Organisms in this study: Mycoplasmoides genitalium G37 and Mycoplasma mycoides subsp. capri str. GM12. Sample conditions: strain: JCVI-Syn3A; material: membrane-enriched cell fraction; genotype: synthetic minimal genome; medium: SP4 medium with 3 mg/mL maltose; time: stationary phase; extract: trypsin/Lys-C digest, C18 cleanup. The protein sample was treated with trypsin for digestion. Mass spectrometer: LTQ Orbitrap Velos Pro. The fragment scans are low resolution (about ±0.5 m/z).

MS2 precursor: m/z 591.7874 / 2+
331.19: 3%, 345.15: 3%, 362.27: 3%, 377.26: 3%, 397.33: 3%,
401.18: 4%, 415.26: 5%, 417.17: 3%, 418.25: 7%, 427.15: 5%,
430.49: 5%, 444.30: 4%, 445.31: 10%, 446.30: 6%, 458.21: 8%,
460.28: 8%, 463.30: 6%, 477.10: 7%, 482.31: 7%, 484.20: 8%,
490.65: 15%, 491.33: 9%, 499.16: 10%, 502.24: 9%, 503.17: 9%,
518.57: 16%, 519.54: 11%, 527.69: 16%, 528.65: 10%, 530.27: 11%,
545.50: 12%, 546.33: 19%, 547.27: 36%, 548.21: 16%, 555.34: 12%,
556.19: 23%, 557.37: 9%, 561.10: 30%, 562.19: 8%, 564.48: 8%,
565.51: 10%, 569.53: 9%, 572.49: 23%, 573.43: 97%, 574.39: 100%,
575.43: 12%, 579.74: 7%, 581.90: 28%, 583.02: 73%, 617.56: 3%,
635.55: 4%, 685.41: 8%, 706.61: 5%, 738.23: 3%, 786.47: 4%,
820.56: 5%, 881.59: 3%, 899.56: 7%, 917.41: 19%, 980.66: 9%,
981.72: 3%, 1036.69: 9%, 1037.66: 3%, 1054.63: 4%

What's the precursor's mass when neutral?
First m/z − 1.00728, then × 2: 1181.560 Da.

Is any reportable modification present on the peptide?
Yes. To report: carbamidomethylation on C3.

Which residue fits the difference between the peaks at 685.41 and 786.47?
For a gap of 101.06, the match is threonine (T), with residue mass 101.05.

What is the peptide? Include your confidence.
TTC(cam)NAHTLHK
Certainty: 0.99

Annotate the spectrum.
ion	m/z
b3-H2O	345.15
y3	397.33
b4-NH3	460.28
b4	477.10
y8++	490.65
b5-H2O	530.27
precursor-H2O++	583.02
y5	635.55
b6	685.41
b7	786.47
y7	820.56
b8	899.56
y8	980.66
y8 isotope	981.72